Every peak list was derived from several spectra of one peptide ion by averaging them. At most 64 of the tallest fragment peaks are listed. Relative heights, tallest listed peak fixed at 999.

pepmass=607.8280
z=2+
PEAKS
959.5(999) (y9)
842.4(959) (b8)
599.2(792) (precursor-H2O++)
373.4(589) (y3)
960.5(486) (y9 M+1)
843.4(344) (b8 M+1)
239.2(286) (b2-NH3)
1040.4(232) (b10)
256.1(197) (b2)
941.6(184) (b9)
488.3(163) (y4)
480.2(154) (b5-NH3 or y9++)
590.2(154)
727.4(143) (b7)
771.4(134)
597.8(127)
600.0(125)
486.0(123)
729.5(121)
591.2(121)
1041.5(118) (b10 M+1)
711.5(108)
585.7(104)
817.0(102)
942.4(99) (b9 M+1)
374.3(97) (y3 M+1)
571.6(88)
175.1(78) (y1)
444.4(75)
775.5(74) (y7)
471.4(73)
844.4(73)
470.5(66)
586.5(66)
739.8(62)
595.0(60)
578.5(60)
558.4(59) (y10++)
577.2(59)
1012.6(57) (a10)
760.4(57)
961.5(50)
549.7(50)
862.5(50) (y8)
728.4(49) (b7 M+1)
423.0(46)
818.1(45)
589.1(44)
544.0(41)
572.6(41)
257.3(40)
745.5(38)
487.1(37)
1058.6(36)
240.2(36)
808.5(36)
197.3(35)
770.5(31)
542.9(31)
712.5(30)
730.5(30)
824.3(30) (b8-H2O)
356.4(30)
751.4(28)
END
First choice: VRPSGTEDVVR [99%]
Elemental formula: C50H87N17O18 | Monoisotopic mass: 1213.6415 Da | Explained intensity: 70% | Backbone bonds with an ion: 8 of 10 | Residues whose order the peaks leave open: G5-E7

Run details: The biological material was derived from Rattus norvegicus. Fragment ions were generated by CID. Fragment tolerance: 0.5 m/z.